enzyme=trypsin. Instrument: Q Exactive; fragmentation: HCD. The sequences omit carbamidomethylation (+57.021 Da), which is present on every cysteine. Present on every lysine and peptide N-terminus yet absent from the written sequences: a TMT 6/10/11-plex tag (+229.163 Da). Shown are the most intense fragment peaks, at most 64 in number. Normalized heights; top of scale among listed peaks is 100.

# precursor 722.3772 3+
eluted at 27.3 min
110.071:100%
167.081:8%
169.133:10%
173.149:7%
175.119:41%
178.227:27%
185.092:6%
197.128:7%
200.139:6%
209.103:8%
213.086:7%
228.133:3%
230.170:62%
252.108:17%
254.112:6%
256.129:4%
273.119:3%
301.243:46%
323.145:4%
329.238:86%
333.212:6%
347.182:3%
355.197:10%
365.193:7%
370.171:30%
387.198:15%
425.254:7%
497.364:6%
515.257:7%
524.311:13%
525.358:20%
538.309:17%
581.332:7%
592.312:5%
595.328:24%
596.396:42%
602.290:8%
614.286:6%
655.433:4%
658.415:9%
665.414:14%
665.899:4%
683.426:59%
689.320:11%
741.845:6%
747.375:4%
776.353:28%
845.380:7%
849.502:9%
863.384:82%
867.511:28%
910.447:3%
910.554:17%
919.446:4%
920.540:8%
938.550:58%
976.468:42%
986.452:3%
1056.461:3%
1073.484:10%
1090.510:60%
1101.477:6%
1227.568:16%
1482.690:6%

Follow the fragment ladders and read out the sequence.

Precursor record: m/z 722.3772 | charge 3+ | neutral mass 2164.110 Da.

Reading the y ions from the C-terminus, with water plus a proton (19.018) as the start:
y1 175.119: +156.101 = R
y3 387.198: +212.079 = a gap (could be D + P, in either order)
y ion 515.257: +128.059 = a gap (could be Q, or A + G, in either order)
y ion 602.290: +87.033 = S
y ion 689.320: +87.030 = S
y ion 776.353: +87.033 = S
y ion 863.384: +87.031 = S
y ion 976.468: +113.084 = L/I
y ion 1090.510: +114.042 = N
y ion 1227.568: +137.058 = H
y ion 1482.690: +255.122 = a gap, left open
From: last y ion; to: whole peptide (MH+); difference: 682.43 = a gap, left open

From the N-terminus, the b series, with one proton (1.007) as its origin:
b1 329.238: +328.231 = V with the terminal +229.16
b3 525.358: +196.120 = a gap (could be P + V, in either order)
b4 596.396: +71.038 = A
b5 683.426: +87.030 = S
b7 867.511: +184.085 = a gap (could be P + S, in either order)
b8 938.550: +71.039 = A

Partial sequence: V<196.120>AS<184.085>AHNLSSSS<128.059><212.079>R. L = Leu or Ile.

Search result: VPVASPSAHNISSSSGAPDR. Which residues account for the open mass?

- PV: calculated 196.121, observed 196.120
- PS: calculated 184.085, observed 184.085
- GA: calculated 128.059, observed 128.059
- PD: calculated 212.080, observed 212.079
Its calculated mass is 2164.108 Da, and the precursor gives 2164.110.

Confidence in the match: confident, 99%
Ions assigned: immonium H = 110.071; b1 = 329.238; y9 = 863.384; tag ion = 230.170; y11 = 1090.510; b5 = 683.426; b8 = 938.550; a1 = 301.243; b4 = 596.396; y10 = 976.468; y1 = 175.119; y3-17 = 370.171; b7 = 867.511; y8 = 776.353; b10^2 = 595.328; b3 = 525.358; internal HN = 252.108; b9^2 = 538.309; a8 = 910.554; y12 = 1227.568; y3 = 387.198; b5-18 = 665.414; y7 = 689.320; internal PV-28 = 169.133; y11-17 = 1073.484; internal PVAS = 355.197; b7-18 = 849.502; internal AH = 209.103; internal SP-18 = 167.081; y6 = 602.290; b8-18 = 920.540; y9-18 = 845.380; internal PD = 213.086; y5 = 515.257; internal PV = 197.128; internal HNI = 365.193; internal SP = 185.092; y15 = 1482.690; y12^2 = 614.286; y15^2 = 741.845; a3 = 497.364; internal NI-28 = 200.139; a5 = 655.433; internal ASP = 256.129; internal AHN = 323.145; internal NI = 228.133; y2-17 = 273.119